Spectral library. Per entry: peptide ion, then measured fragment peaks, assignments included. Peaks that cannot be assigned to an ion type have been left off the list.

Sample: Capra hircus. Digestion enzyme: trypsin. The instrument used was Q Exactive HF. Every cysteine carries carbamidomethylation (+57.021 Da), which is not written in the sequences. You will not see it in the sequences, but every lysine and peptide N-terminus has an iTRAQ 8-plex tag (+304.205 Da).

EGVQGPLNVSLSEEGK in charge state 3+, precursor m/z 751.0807
101.071:11.5 = Imm-Q
102.055:11.0 = Imm-E
283.140:15.4 = internal-QGP
305.210:36.6 = intact tag
434.252:46.6 = b_1
451.313:45.6 = y_1
491.274:40.8 = b_2
508.333:74.1 = y_2
562.346:21.4 = a_3
572.328:16.3 = b_3-H2O
590.342:55.3 = b_3
637.376:37.1 = y_3
718.400:56.2 = b_4
766.415:20.1 = y_4
775.414:100.0 = b_5
853.450:26.0 = y_5
985.572:23.9 = b_7
1198.682:18.9 = b_9
Confidence: 99%

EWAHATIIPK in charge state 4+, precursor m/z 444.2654
110.071:100.0 = Imm-H
209.104:4.7 = internal-AH
274.687:49.4 = y_2²⁺
292.141:5.1 = internal-HAT-H2O
305.210:7.3 = intact tag
310.151:2.1 = internal-HAT
414.717:88.2 = b_4²⁺
434.251:17.4 = b_1
450.236:40.6 = b_5²⁺
451.315:42.8 = y_1
491.755:81.4 = b_6-H2O²⁺
500.759:27.5 = b_6²⁺
548.368:36.6 = y_2
592.339:4.6 = a_2
620.326:18.8 = b_2
663.368:5.6 = a_3
691.367:78.8 = b_3
828.430:5.0 = b_4
Confidence: 99%

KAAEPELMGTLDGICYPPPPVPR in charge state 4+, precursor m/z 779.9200
104.053:5.7 = Imm-M
133.043:26.1 = Imm-C(cam)
136.076:65.5 = Imm-Y
175.119:10.7 = y_1
195.113:8.3 = internal-PP
227.103:8.2 = internal-EP
255.148:6.2 = y_2-NH3
272.173:17.2 = y_2
283.176:24.5 = y_5²⁺
331.703:19.3 = y_6²⁺
340.188:6.4 = internal-PEL
380.229:24.4 = y_7²⁺
391.233:8.0 = internal-PPPV
404.775:7.1 = b_2²⁺
468.294:14.6 = y_4
504.815:36.6 = b_4²⁺
548.321:16.4 = y_5-NH3
565.344:34.8 = y_5
617.861:82.7 = b_6²⁺
662.399:43.7 = y_6
674.406:76.9 = b_7²⁺
737.511:10.9 = b_1
739.925:21.4 = b_8²⁺
742.417:10.3 = y_7-NH3
759.451:100.0 = y_7
768.436:30.6 = b_9²⁺
808.549:6.5 = b_2
809.952:24.5 = b_10-H2O²⁺
818.961:16.7 = b_10²⁺
922.525:16.7 = y_8
933.004:17.1 = b_12²⁺
961.531:11.1 = b_13²⁺
1008.623:29.5 = b_4
1082.557:20.9 = y_9
Confidence: 99%